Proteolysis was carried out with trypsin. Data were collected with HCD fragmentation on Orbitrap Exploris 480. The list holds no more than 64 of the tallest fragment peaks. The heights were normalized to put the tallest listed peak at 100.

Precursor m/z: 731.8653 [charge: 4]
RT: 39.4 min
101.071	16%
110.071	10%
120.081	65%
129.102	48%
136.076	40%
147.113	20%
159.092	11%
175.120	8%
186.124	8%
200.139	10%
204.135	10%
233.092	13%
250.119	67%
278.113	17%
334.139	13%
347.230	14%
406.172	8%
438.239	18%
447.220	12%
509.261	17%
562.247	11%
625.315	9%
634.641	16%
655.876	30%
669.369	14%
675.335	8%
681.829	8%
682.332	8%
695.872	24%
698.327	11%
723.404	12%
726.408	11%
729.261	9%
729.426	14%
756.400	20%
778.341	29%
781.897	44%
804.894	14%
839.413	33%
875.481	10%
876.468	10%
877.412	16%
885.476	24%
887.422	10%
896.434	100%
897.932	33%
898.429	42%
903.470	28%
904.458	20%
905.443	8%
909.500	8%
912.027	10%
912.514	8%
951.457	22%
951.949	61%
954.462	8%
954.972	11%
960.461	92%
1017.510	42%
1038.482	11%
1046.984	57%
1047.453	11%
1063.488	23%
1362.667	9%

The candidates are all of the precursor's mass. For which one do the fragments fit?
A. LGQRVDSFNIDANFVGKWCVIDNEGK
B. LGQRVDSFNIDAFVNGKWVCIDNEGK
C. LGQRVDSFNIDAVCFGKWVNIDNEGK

B; LGQRVDSFNIDAFVNGKWVCIDNEGK. b and y ions with a match: 15 for A, 18 for B and 13 for C.

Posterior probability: 99%
What each peak is: immonium Q at 101.071, immonium F at 120.081, y1-H2O at 129.102, y1 at 147.113, immonium W at 159.092, y2-H2O at 186.124, y2 at 204.135, DAF internal at 334.139, y4 at 447.220, b9++ at 509.261, y5 at 562.247, b6 at 669.369, y6 at 675.335, y12++ at 681.829, y12++ M+1 at 682.332, b7 at 756.400, y7 at 778.341, b14++ at 781.897, y14++ at 804.894, y8 at 877.412, y16++ at 897.932, y16++ M+1 at 898.429, b8 at 903.470, y17++ at 954.462, y17++ M+1 at 954.972, b9 at 1017.510, y9 at 1063.488